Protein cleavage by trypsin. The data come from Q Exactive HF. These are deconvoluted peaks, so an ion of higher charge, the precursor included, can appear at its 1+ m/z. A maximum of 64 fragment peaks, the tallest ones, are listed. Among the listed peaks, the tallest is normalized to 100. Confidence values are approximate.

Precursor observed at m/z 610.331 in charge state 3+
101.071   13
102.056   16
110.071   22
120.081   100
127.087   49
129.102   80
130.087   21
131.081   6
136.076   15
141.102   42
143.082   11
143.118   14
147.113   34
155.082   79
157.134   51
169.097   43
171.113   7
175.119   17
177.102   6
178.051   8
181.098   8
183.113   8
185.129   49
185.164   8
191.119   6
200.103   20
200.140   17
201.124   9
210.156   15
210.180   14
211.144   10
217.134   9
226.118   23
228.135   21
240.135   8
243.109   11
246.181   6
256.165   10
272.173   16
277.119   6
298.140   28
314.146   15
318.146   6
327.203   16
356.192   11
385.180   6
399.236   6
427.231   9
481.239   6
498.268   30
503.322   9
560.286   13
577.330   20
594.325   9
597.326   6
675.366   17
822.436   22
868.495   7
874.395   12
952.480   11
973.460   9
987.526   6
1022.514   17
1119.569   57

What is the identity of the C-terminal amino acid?
Lysine [K].

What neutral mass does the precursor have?
Using (m/z − 1.00728) × 3, the mass is 1827.971 Da.

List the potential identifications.
LAAQNLVPAEFGDEKVK [99%]

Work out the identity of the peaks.
101.071 is immonium Q | 102.056 is immonium E | 120.081 is immonium F | 129.102 is y(1)-H2O | 130.087 is y(1)-NH3 | 147.113 is y(1) | 157.134 is a(2) | 185.129 is b(2) | 246.181 is y(2) | 256.165 is b(3) | 298.140 is PAE internal | 314.146 is AQN internal | 327.203 is NLV internal | 356.192 is QNL internal | 385.180 is AAQN internal | 427.231 is AQNL internal | 481.239 is b(5)-NH3 | 498.268 is b(5) | 503.322 is y(4) | 560.286 is y(10)++ | 594.325 is b(6)-NH3 | 675.366 is y(6) | 822.436 is y(7) | 1022.514 is y(9) | 1119.569 is y(10)

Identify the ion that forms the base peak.
The ion observed at m/z 120.081 is immonium F. It represents the immonium ion of phenylalanine.

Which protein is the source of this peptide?
2-oxoglutarate dehydrogenase E1 component (odhA, Q59106), residues 495 to 511.

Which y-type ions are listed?
y1, y2, y4, y6, y7, y9 and y10.

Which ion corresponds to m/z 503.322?
The ion at m/z 503.322 is y(4), corresponding to the last 4 residues (EKVK), charge 1+.